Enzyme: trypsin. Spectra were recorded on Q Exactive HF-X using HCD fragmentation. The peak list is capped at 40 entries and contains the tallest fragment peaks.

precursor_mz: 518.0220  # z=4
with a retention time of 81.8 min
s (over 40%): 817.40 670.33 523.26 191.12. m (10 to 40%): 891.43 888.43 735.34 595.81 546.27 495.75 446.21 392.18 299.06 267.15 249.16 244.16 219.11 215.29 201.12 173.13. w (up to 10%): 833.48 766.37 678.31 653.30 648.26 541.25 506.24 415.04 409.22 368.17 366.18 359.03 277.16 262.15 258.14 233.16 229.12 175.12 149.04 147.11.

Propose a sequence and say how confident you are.
YLDLFGGIVTVGVGHC(cam)HPK, very strong, 99%

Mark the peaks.
147.11 y1, 244.16 y2, 191.12 y3 2+, 541.25 y4, 678.31 y5, 735.34 y6, 368.17 y6 2+, 891.43 y8, 446.21 y8 2+, 495.75 y9 2+, 546.27 y10 2+, 595.81 y11 2+, 277.16 b2, 392.18 b3, 766.37 b7, 888.43 y17-NH3 2+, 249.16 a2, 258.14 TVG internal

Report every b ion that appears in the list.
b2, b3 and b7.